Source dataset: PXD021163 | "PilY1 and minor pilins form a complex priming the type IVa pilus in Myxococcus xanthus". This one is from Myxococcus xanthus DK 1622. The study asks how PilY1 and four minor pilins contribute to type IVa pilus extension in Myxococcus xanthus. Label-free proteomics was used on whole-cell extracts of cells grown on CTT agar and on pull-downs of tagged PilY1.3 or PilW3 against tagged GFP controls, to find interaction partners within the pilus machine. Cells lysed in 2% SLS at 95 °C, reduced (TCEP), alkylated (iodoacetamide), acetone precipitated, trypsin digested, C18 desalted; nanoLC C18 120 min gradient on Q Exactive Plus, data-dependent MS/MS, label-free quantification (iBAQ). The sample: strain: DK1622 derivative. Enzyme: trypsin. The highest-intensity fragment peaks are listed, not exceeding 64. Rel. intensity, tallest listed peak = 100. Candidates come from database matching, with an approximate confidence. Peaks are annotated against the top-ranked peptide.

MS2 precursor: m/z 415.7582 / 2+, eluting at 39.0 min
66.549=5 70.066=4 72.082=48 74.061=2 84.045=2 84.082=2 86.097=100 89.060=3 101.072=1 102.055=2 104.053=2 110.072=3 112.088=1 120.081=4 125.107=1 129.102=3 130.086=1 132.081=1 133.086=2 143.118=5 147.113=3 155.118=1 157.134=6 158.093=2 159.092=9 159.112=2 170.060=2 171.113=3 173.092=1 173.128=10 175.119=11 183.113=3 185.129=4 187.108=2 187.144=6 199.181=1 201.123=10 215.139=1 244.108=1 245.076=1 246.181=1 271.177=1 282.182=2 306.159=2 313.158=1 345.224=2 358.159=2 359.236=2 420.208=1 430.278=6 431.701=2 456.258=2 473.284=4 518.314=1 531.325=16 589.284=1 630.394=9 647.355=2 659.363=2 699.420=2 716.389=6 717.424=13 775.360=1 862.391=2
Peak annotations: 175.119 [y1], 359.236 [y3], 430.278 [y4], 531.325 [y5], 630.394 [y6], 717.424 [y7], 201.123 [b2], 158.093 [y1-NH3], 271.177 [y2-NH3], 699.420 [y7-H2O], 183.113 [b2-H2O], 282.182 [b3-H2O], 173.128 [a2], 157.134 [int(AI-CO)], 159.112 [int(SV-CO)], 173.092 [int(TA)], 185.129 [int(AI)], 187.108 [int(SV)], 72.082 [immonium V], 74.061 [immonium T], 86.097 [immonium L/I], 112.088 [immonium R-NH3]
Match: LSVTAAIR
Match probability: 99%
Chemical formula: C36H67N11O11 | Monoisotopic mass: 829.5022 Da | Backbone bonds with an ion: 6 of 7 | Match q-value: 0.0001 | Source protein: Ribosomal protein S1 family protein (MXAN_3559, Q1D6H1) | Position in protein: 505-512 | Organism: Myxococcus xanthus | Neutral mass: 829.502 Da | Order taken from the database: A6-I7